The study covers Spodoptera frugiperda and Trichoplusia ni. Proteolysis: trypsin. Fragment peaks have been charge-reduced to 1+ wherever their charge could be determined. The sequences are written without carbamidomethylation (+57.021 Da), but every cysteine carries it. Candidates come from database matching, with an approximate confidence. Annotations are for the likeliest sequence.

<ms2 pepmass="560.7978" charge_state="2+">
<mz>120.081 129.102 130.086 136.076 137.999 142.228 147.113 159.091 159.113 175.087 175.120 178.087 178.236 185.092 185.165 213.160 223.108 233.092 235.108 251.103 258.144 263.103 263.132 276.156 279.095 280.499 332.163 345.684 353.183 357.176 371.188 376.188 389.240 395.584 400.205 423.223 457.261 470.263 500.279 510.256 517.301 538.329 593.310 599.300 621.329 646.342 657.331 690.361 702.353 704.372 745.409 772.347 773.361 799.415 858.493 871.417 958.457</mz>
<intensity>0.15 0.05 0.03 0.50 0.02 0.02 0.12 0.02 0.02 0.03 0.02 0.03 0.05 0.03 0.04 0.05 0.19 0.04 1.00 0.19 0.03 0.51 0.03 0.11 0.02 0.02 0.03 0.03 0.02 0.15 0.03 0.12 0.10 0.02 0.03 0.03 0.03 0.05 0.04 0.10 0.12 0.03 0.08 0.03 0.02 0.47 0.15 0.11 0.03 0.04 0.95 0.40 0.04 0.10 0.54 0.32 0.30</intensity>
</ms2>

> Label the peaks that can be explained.
147.11 y1, 276.16 y2, 389.24 y3, 517.30 y4, 646.34 y5, 745.41 y6, 858.49 y7, 263.10 b2, 376.19 b3, 129.10 y1-H2O, 130.09 y1-NH3, 258.14 y2-H2O, 235.11 a2, 185.17 internal IV-CO, 213.16 internal IV, 357.18 internal VEQ, 470.26 internal IVEQ, 120.08 imm. F

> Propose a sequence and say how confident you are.
  DFIVEQIEK (0.99)

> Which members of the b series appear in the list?
b2 and b3.

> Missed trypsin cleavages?
Missed sites: 0.

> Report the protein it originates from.
Spatacsin (LOC113505959, A0A7E5WUY5, Trichoplusia ni), residues 105 to 113.